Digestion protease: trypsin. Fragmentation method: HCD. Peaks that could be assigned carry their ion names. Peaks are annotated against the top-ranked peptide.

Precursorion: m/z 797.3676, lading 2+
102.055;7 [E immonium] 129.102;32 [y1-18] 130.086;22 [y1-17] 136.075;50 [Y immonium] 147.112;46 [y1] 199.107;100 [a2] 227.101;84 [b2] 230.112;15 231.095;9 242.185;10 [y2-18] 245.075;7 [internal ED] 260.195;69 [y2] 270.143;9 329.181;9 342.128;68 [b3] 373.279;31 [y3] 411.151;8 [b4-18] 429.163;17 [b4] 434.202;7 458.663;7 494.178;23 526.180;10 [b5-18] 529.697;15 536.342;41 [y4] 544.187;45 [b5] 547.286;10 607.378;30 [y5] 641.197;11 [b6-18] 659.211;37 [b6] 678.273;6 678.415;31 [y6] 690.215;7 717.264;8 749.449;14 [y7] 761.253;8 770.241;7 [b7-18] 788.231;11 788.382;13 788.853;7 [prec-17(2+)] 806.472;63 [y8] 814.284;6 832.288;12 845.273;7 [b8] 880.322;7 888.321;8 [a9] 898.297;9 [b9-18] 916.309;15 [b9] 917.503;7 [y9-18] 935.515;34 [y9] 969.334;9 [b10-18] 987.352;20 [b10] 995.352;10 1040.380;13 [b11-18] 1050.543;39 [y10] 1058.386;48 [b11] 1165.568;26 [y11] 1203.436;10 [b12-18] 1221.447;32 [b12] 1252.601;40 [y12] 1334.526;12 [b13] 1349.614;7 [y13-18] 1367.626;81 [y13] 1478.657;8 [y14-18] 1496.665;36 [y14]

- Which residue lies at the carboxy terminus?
  Lysine, K.

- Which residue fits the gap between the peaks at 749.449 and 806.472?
  The separation is 57.023, consistent with glycine (G) at residue mass 57.021.

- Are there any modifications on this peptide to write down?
  Nope.

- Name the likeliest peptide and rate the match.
  PEDSDDEGAAAYILK
Confidence: secure

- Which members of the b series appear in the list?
  b2, b3, b4, b5, b6, b8, b9, b10, b11, b12 and b13.

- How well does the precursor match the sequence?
  By calculation the m/z is 797.3676, which means an error of 0.0 ppm.

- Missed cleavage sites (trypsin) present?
  Zero missed sites.

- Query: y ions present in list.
  y1, y2, y3, y4, y5, y6, y7, y8, y9, y10, y11, y12, y13 and y14.